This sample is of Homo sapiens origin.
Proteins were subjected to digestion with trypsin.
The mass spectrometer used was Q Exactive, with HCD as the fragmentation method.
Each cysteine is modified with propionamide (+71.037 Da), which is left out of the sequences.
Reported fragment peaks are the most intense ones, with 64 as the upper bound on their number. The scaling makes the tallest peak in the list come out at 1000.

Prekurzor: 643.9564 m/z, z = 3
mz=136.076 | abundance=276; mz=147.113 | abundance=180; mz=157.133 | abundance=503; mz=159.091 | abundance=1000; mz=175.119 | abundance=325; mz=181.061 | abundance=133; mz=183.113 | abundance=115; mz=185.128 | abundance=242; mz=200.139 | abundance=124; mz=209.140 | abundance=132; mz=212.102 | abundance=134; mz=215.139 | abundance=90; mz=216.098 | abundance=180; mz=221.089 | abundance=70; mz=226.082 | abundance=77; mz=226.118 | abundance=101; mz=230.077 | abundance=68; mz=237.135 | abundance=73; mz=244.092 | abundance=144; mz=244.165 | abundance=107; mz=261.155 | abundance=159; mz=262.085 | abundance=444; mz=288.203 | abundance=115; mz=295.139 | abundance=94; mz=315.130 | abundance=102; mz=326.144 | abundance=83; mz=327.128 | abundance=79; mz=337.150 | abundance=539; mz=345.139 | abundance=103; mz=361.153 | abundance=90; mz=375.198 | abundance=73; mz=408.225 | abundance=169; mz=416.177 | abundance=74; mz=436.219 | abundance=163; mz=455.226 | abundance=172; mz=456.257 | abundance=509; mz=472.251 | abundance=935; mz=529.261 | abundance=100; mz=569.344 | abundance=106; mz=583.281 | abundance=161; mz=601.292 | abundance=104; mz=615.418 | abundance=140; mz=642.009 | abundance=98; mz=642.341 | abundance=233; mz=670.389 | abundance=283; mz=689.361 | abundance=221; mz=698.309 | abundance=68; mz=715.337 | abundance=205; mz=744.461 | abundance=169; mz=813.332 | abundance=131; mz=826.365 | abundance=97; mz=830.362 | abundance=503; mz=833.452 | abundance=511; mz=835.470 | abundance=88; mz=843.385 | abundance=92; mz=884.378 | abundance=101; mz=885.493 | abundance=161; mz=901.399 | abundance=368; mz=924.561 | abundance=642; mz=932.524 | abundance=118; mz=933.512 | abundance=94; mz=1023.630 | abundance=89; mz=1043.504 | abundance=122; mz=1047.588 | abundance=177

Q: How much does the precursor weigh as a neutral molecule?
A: Multiplying (m/z − 1.00728) by 3 gives a neutral mass of 1928.847 Da.

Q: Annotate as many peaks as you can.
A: 147.11 y1, 157.13 a2, 159.09 imm(W), 185.13 b2, 261.16 y2, 315.13 internal NEA, 326.14 internal PNN, 327.13 internal TNE-H2O, 345.14 internal TNE, 375.20 y3, 416.18 internal TNEA, 455.23 y4-NH3, 472.25 y4, 529.26 b5, 601.29 y5, 698.31 y6-NH3, 715.34 y6, 813.33 y7-NH3, 826.37 b8-NH3, 830.36 y7, 843.39 b8, 884.38 y8-NH3, 901.40 y8

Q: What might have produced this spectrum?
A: ALTNEAENWADNEPNNK
Confidence: 99%
Probable second peptide in the scan: EPQVYTLPPSR (2+), giving 175.12 y1, 456.26 y4, 670.39 y6, 833.45 y7, 932.52 y8